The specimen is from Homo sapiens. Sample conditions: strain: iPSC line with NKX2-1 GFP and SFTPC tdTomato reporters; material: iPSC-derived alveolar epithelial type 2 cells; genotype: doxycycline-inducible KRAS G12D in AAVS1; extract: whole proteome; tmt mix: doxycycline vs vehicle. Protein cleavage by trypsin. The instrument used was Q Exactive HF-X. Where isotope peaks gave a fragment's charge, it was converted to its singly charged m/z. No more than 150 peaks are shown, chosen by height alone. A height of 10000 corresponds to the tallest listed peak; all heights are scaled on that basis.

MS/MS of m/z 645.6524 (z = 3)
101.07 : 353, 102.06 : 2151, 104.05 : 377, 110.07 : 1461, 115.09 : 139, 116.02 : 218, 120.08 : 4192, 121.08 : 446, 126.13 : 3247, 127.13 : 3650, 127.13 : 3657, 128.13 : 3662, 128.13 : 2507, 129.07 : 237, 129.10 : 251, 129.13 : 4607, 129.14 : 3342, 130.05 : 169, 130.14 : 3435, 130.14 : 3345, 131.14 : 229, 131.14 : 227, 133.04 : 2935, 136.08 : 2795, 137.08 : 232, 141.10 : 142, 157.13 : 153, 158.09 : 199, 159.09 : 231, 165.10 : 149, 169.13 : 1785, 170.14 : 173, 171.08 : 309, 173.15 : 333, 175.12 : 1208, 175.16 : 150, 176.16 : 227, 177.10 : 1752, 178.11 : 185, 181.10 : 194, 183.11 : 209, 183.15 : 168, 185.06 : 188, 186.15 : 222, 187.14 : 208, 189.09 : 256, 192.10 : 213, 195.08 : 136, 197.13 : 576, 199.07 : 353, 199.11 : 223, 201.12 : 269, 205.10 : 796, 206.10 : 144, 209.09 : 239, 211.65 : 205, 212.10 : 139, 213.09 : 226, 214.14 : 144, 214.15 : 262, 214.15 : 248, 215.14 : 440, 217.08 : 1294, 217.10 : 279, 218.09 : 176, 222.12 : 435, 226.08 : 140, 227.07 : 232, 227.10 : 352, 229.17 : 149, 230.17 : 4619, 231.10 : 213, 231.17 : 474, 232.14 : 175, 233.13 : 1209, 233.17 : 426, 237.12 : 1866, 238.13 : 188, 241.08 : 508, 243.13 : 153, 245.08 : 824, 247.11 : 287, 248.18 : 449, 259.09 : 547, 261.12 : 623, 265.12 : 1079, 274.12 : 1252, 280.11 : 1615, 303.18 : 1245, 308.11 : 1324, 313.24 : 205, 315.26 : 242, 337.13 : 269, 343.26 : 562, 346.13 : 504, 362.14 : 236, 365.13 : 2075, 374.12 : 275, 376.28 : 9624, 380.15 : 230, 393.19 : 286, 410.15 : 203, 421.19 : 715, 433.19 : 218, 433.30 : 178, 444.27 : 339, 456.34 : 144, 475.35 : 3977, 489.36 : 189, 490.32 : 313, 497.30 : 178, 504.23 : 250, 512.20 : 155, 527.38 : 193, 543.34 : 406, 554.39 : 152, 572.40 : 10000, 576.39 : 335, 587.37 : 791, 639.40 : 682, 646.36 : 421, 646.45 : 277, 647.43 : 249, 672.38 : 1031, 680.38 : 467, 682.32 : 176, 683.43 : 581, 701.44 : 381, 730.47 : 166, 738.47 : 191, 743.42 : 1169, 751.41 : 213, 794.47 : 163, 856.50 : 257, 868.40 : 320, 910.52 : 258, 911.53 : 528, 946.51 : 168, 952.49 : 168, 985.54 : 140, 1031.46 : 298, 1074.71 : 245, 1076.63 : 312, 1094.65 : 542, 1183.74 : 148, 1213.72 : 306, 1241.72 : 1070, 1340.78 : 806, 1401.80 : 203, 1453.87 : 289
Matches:
* GFC[Carbamidomethyl]FITYTDEEPVK[TMT6plex] (favoured)
Observed mass: 1933.935 Da
Peak assignments:
y1: 376.28
y2: 475.35
y3: 572.40
y4: 701.44
b2: 205.10
b3: 365.13
b4: 512.20
y3-H2O: 554.39
y4-H2O: 683.43
a2: 177.10
a3: 337.13
internal-PV-CO: 169.13
internal-IT-CO: 187.14
internal-TD-CO: 189.09
internal-PV: 197.13
internal-TD-H2O: 199.07
internal-EP-CO: 199.11
internal-EP-H2O: 209.09
internal-IT: 215.14
internal-TD: 217.08
internal-DE-H2O: 227.07
internal-EP: 227.10
internal-EE-CO: 231.10
internal-TY-CO: 237.12
internal-EE-H2O: 241.08
internal-DE: 245.08
internal-TY-H2O: 247.11
internal-EE: 259.09
internal-TY: 265.12
internal-FC[Carbamidomethyl]-CO: 280.11
internal-FC[Carbamidomethyl]: 308.11
internal-TDE: 346.13
internal-YTD-H2O: 362.14
internal-DEE: 374.12
internal-YTD: 380.15
internal-C[Carbamidomethyl]FI: 421.19
Imm-E: 102.06
Imm-F: 120.08
Imm-C(cam): 133.04
Imm-Y: 136.08
tag ion: 230.17
reporter ion: 126.13
reporter ion: 127.13
reporter ion: 127.13
reporter ion: 128.13
reporter ion: 128.13
reporter ion: 129.13
reporter ion: 129.14
reporter ion: 130.14
reporter ion: 130.14
reporter ion: 131.14
reporter ion: 131.14
Imm-F isotope: 121.08
Imm-Y isotope: 137.08
internal-PV-CO isotope: 170.14
a2 isotope: 178.11
b2 isotope: 206.10
internal-TD isotope: 218.09
tag ion isotope: 231.17
internal-TY-CO isotope: 238.13